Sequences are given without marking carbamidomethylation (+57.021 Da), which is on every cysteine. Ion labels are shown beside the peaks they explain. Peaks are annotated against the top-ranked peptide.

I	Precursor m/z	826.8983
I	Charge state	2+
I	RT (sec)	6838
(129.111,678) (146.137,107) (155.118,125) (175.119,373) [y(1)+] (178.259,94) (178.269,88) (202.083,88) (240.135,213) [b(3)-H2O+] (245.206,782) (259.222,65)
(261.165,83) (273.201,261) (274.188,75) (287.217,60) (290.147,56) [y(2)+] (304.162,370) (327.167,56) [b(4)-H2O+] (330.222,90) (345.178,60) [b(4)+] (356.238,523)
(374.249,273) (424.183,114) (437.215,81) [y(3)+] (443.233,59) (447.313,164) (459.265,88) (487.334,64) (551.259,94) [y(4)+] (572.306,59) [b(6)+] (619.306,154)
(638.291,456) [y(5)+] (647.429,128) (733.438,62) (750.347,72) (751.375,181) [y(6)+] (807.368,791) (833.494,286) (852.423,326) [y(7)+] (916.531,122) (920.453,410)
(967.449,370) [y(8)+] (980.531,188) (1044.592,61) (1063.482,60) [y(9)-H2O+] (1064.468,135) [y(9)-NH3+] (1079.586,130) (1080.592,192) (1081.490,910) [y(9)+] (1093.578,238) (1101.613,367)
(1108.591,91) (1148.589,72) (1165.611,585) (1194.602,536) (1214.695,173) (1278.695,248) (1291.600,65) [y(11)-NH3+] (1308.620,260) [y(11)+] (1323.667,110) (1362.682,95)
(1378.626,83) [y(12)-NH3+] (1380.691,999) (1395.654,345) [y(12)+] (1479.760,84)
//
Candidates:
1. GTVSNLNDTISNFDR, 0.99
Modifications: none | Calculated mass: 1651.7802 Da | Precursor mass error: +1.1 ppm | Intensity explained: 29% | Backbone bonds with an ion: 11 of 14 | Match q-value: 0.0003 | Protein: ABC transporter protein (RHE_CH02347, Q2K7Q9) | Protein positions: 421-435 | Observed mass: 1651.782 Da

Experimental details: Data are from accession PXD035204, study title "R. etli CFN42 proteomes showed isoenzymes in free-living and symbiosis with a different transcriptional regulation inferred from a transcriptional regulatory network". The sample was taken from Rhizobium etli CFN 42. Peptides were produced with trypsin as the protease. Mass spectrometer: LTQ. Fragmentation method: HCD.